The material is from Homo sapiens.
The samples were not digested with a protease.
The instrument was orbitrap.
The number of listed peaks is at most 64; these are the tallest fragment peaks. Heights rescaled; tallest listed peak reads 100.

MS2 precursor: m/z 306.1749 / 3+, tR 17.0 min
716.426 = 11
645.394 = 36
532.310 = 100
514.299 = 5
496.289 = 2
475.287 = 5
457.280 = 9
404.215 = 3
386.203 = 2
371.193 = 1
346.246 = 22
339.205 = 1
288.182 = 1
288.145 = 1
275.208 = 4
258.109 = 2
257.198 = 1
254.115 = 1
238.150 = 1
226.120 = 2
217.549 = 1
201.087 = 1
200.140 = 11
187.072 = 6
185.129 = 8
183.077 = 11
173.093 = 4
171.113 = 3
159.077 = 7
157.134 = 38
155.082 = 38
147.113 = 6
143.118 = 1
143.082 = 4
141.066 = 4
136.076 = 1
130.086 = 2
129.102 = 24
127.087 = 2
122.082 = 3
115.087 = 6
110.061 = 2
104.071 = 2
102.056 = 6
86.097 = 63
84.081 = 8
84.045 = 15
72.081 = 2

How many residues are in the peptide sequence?
The peptide is 9 residues long.

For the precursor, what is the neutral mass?
Evaluating 3 × (m/z − 1.00728) gives 915.503 Da.

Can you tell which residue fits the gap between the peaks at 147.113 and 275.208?
Subtraction gives 128.095, which matches the residue mass of lysine (K) (128.095).

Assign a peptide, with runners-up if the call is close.
EAALGEAKK (0.99)

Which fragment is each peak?
84.045,imm(E-H2O)
84.081,imm(K-NH3)
86.097,imm(L/I)
102.056,a1
115.087,internal AA-CO
129.102,y1-H2O
130.086,y1-NH3
143.082,internal AA
143.118,internal LG-CO
147.113,y1
157.134,internal AL-CO
159.077,internal GE-CO
171.113,internal LG
173.093,a2
183.077,b2-H2O
185.129,internal AL
187.072,internal GE
200.140,internal AK
201.087,b2
238.150,y4²⁺
254.115,b3-H2O
257.198,y2-H2O
258.109,internal GEA
275.208,y2
346.246,y3
371.193,internal ALGE
386.203,internal GEAK
457.280,y4-H2O
475.287,y4
514.299,y5-H2O
532.310,y5
645.394,y6
716.426,y7

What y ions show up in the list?
y1, y2, y3, y4, y5, y6 and y7.